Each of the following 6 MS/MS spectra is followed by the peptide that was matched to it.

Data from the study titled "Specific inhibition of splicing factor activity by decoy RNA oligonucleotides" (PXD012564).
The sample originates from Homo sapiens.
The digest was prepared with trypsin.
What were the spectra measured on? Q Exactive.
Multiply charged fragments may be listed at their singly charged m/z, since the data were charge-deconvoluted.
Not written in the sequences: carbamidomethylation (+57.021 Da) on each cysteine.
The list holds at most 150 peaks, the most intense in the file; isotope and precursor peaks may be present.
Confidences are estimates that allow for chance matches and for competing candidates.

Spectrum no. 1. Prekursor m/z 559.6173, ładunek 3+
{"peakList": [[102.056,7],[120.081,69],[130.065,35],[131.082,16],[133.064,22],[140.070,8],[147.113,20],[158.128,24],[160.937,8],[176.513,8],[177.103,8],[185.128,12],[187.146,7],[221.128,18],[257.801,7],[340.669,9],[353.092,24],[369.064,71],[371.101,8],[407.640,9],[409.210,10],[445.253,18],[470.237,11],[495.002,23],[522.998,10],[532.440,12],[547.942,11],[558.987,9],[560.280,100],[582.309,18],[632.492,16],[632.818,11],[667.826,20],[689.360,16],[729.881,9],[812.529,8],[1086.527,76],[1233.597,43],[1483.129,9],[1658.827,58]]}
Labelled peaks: 1086.527 y9, 120.081 imm. F, 1233.597 y10, 667.826 y11++, 582.309 y5, 445.253 y4, 470.237 y8++, 102.056 imm. E
Call: QTLTFFDELHNVGR
Confidence: 90%
Precursor mass error: -1.0 ppm
Bond coverage: 6 of 13

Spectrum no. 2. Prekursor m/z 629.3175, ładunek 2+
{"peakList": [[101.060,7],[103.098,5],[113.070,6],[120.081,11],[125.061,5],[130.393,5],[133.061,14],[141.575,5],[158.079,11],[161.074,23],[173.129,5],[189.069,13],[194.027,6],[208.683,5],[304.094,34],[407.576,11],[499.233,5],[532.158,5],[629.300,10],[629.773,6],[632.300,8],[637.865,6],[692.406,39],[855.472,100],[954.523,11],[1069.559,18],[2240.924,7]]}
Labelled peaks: 855.472 y7, 692.406 y6, 304.094 b3, 161.074 a2, 1069.559 y9, 189.069 b2, 954.523 y8
Call: GMDVYGYLLAR
Confidence: 90%
Precursor mass error: -1.5 ppm
Bond coverage: 4 of 10

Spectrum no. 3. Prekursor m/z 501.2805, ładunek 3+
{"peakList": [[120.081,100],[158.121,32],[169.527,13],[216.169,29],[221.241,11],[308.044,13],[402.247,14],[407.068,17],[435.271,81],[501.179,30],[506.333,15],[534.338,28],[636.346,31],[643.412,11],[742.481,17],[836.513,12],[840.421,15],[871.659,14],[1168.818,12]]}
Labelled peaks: 120.081 imm. F, 435.271 b4, 636.346 y5, 534.338 b5, 840.421 y7, 402.247 y3
Call: HALIVQGFSFLNR
Confidence: 90%
Precursor mass error: -0.3 ppm
Bond coverage: 5 of 12

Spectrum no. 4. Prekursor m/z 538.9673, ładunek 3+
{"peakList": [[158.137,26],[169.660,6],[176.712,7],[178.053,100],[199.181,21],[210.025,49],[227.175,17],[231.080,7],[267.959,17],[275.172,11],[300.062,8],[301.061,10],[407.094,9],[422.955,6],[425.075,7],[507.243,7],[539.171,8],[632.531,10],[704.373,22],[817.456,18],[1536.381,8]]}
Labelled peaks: 704.373 y6, 199.181 a2, 817.456 y7, 227.175 b2, 275.172 y2
Call: LLLDNTQIMNALQK
Confidence: 90%
Precursor mass error: -0.6 ppm
Bond coverage: 4 of 13

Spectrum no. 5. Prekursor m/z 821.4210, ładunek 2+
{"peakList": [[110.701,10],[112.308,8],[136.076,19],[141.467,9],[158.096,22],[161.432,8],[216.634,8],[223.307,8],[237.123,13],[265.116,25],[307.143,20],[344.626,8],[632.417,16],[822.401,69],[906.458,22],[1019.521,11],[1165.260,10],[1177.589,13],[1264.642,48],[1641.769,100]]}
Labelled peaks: 1264.642 y11, 265.116 b2, 906.458 y7, 307.143 y2, 136.076 imm. Y, 237.123 a2, 1177.589 y10, 1019.521 y8
Call: YTISSALNLMQICK
Confidence: 90%
Precursor mass error: +0.5 ppm
Bond coverage: 6 of 13

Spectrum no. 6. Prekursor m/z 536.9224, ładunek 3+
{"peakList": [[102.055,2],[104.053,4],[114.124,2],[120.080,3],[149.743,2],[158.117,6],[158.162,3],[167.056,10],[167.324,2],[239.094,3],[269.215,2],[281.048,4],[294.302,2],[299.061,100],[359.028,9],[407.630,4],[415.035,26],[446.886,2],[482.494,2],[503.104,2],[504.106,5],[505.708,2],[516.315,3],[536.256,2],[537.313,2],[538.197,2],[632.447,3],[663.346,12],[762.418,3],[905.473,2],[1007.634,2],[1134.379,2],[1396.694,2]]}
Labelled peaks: 663.346 y5, 104.053 imm. M, 516.315 y4, 762.418 y6, 102.055 imm. E
Call: VQQACEMVM[Oxidation]DILR
Confidence: 90%
Precursor mass error: -1.0 ppm
Bond coverage: 3 of 12